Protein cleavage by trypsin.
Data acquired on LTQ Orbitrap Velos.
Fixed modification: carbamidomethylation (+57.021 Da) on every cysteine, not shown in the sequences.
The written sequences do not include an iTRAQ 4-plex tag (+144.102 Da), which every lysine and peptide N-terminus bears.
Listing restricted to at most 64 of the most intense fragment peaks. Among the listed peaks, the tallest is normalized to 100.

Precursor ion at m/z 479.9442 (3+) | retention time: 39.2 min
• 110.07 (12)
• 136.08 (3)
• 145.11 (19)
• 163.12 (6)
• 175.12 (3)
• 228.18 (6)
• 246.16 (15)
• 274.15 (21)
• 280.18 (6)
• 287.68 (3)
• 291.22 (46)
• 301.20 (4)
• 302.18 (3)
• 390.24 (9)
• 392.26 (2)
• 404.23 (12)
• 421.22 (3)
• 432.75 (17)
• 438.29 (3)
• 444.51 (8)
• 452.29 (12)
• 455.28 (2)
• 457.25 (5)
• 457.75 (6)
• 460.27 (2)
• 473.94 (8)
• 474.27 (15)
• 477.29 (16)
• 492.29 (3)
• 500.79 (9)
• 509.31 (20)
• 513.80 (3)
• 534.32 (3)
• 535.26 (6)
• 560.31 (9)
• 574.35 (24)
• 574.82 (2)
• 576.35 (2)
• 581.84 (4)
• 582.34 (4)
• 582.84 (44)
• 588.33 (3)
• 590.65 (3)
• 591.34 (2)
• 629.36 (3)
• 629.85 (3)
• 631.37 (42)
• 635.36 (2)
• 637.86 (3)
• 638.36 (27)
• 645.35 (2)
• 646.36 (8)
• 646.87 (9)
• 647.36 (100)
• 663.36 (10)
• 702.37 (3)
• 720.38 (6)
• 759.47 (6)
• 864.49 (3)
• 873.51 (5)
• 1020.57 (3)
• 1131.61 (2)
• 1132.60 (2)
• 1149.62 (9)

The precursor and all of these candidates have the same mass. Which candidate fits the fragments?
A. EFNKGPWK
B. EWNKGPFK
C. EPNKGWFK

A. Matched b and y fragment ions: 14 for A, 5 for B and 7 for C.

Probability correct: 0.99
Peak identities:
mz,ion
145.11,tag ion
246.16,a1
274.15,b1
287.68,y3^2
291.22,y1
404.23,b4^2
421.22,b2
432.75,b5^2
452.29,y5^2
460.27,y2-NH3
473.94,precursor-H2O^3
474.27,precursor-NH3^3
477.29,y2
509.31,y6^2
534.32,int. FNK
535.26,b3
574.35,y3
582.84,y7^2
591.34,int. FNKG
631.37,y4
864.49,b5